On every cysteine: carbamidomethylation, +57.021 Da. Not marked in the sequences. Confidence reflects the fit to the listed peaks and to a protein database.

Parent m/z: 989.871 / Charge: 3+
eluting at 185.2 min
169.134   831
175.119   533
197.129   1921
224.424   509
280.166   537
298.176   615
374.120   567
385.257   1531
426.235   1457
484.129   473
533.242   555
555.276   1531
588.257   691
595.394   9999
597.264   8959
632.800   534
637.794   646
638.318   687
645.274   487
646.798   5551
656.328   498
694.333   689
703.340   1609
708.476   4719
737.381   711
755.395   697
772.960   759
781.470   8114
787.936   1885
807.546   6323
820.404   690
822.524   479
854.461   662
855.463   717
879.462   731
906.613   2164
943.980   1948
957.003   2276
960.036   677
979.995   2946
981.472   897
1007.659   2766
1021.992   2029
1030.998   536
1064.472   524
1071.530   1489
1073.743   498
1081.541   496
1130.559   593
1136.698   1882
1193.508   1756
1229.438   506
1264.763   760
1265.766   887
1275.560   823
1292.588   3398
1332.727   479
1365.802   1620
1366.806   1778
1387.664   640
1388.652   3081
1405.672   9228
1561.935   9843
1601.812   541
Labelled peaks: 175.119: y1+, 385.257: y3+, 595.394: y5+, 708.476: y6+, 807.546: y7+, 906.613: y8+, 1007.659: y9+, 1136.698: y10+, 1264.763: y11+, 1365.802: y12+, 1561.935: y14+, 781.470: y14++, 820.404: b8+, 1064.472: b10+, 597.264: b11++, 1292.588: b12+, 646.798: b12++, 1405.672: b13+, 703.340: b13++, 1030.998: b19++, 772.960: y14-NH3++, 588.257: b11-H2O++, 1275.560: b12-NH3+, 637.794: b12-H2O++, 1387.664: b13-H2O+, 1388.652: b13-NH3+, 694.333: b13-H2O++, 1021.992: b19-H2O++, 1071.530: b20-H2O++, 169.134: internal PV-CO, 197.129: internal PV, 280.166: internal PVT-H2O, 298.176: internal PVT, 374.120: internal DEE, 426.235: internal PVTQ, 555.276: internal PVTQE, 656.328: internal PVTQET, 1265.766: y11+ isotope, 1366.806: y12+ isotope
Match: QHLGQQGADEEVIPVTQETVVLPLPIR with an M+1 precursor [fairly confident]
Modified residues: none
Formula: C131H216N36O42
Intensity explained: 82%
Backbone bonds with an ion: 15 of 26
Precursor neutral mass: 2966.591 Da (M+1 peak)
Order taken from the database: Q1-A8, D9-E10, P14-V15, P23-L24, P25-I26

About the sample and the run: The material is from Homo sapiens. Experimental condition: material: cells; strain: 143B.TK- and its rho0 derivative (mixed); method: SILAC labelling, Q Exactive; silac mix: rho0 cells versus parental 143B.TK- cells. For digestion, trypsin was used. The technique used to fragment the peptides was HCD.